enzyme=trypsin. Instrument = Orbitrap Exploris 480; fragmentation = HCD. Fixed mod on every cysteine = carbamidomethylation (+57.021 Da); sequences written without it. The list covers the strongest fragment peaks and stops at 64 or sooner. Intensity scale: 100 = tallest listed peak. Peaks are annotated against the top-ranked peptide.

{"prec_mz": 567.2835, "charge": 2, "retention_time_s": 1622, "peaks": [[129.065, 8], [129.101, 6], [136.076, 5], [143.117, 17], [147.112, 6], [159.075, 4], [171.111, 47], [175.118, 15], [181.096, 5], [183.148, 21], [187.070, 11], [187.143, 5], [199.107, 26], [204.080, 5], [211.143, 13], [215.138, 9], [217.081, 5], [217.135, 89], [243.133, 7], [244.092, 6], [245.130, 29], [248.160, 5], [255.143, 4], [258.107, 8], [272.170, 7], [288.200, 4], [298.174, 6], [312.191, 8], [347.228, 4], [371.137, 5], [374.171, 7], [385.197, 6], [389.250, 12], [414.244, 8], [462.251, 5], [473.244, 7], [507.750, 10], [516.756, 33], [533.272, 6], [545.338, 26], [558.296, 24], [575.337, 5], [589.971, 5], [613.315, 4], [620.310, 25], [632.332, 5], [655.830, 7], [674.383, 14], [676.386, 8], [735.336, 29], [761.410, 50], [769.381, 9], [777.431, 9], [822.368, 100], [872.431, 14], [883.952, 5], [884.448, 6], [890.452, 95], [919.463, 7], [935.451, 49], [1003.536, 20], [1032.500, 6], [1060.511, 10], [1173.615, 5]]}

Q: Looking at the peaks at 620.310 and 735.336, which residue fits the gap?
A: Gap 115.026: aspartate (D), residue mass 115.027.

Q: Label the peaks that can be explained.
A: a2 (171.111); y1 (175.118); b2-H2O (181.096); b2 (199.107); y2-NH3 (255.143); y2 (272.170); int(PLS) (298.174); b3 (312.191); y4 (473.244); y9-H2O^2 (507.750); y9^2 (516.756); y5 (620.310); y6 (735.336); y7 (822.368); y8 (935.451); y9 (1032.500)

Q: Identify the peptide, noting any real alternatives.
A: {"TPLSDFSNPR": "99%"}

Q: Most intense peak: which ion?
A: m/z 822.368 is due to y7, that is, the last 7 residues (SDFSNPR), charge 1+.

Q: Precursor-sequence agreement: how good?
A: The theoretical value, m/z 567.2829, yields a relative error of +1.0 ppm.

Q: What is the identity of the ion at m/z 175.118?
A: For m/z 175.118, the assignment is y1: the last residue (R), charge 1+.

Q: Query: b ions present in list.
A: b2 and b3.